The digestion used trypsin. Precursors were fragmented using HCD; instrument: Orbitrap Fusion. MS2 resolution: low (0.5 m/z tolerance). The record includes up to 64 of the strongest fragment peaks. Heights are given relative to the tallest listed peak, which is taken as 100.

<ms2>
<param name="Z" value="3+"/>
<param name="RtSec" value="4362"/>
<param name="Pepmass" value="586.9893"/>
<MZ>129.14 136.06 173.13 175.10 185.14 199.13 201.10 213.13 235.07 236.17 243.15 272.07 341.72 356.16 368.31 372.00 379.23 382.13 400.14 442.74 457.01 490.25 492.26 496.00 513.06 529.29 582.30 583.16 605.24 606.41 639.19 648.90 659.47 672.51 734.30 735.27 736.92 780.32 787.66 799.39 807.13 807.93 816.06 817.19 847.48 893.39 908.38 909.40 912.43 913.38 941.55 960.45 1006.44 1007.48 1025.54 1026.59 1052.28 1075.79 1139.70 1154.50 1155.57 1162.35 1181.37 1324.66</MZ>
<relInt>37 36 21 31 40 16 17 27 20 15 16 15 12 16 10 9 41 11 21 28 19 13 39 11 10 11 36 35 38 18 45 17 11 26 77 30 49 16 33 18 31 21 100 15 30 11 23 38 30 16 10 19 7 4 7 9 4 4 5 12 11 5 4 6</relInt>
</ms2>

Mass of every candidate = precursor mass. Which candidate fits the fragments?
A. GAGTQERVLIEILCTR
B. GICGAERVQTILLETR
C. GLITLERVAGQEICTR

The peptide is GAGTQERVLIEILCTR (A).

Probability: 99%
Fragment annotation: b(2) 129.14 | y(1) 175.10 | y(3) 379.23 | b(8)++ or y(10)-H2O+++ 400.14 | b(9)++ 457.01 | y(4) 492.26 | y(5) 605.24 | y(5) M+1 606.41 | y(6) 734.30 | y(6) M+1 735.27 | y(12)++ 736.92 | y(13)++ 787.66 | b(8) 799.39 | y(14)++ 816.06 | y(7) 847.48 | b(9) 912.43 | b(9) M+1 913.38 | y(8) 960.45 | b(10) 1025.54 | b(11) 1154.50 | b(11) M+1 1155.57